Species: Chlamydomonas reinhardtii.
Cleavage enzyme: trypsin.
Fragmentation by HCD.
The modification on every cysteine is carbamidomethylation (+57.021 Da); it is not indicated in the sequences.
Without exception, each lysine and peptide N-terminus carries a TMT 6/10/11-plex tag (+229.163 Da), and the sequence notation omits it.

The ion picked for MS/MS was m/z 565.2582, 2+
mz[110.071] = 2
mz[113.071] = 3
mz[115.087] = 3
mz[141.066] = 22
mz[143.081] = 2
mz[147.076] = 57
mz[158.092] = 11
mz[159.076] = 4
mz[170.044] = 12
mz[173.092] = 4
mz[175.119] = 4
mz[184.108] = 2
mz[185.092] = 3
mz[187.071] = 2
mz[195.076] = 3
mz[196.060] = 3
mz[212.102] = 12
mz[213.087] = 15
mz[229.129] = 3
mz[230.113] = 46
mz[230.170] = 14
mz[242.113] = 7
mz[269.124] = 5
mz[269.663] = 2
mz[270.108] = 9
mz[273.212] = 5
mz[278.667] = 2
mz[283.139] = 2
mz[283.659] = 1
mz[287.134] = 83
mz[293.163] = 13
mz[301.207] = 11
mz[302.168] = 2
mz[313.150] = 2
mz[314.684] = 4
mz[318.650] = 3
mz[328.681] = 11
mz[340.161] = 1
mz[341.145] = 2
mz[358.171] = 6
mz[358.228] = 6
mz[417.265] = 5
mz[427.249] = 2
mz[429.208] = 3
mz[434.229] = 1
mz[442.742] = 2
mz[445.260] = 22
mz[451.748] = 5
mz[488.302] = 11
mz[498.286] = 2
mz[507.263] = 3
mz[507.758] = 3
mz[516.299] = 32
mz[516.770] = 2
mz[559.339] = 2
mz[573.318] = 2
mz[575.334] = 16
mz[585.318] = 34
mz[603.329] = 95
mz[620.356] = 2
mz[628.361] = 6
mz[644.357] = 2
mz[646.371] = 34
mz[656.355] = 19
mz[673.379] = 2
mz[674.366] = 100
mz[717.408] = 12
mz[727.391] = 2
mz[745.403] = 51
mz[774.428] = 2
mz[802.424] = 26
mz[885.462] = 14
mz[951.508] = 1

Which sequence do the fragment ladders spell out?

The precursor is at m/z 565.2582, its charge is 2+, and its neutral mass is 1128.502 Da.

b ladder from the N-terminus, baseline proton = 1.007:
b1 301.207: +300.200 = A with the terminal +229.16
b2 358.228: +57.021 = G
b3 445.260: +87.032 = S
b4 516.299: +71.039 = A
b5 603.329: +87.030 = S
b6 674.366: +71.037 = A
b7 745.403: +71.037 = A
b8 802.424: +57.021 = G
From the final b ion to the whole peptide (MH+ minus water): 309.07 = a gap of unknown composition

Together the steps give AGSASAAG<309.07>, with each open stretch written as its mass.

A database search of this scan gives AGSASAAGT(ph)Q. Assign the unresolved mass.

309.07 Da is T(ph)Q, whose residues add up to 309.073.
Calculated mass 1128.502 Da; observed 1128.502 Da.

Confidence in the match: 99%
Marked peaks: AA-CO internal at 115.087, SA-H2O internal at 141.066, AA internal at 143.081, y1 at 147.076, SA internal at 159.076, y2-H3PO4 at 230.113, whole tag at 230.170, a1 at 273.212, y3-H3PO4 at 287.134, b1 at 301.207, y4-H3PO4 at 358.171, b2 at 358.228, a3 at 417.265, b3-H2O at 427.249, y5-H3PO4 at 429.208, b3 at 445.260, a4 at 488.302, b4-H2O at 498.286, b4 at 516.299, a5 at 575.334, b5-H2O at 585.318, b5 at 603.329, a6 at 646.371, b6-H2O at 656.355, b6 at 674.366, a7 at 717.408, b7-H2O at 727.391, b7 at 745.403, a8 at 774.428, b8 at 802.424, b9-H3PO4 at 885.462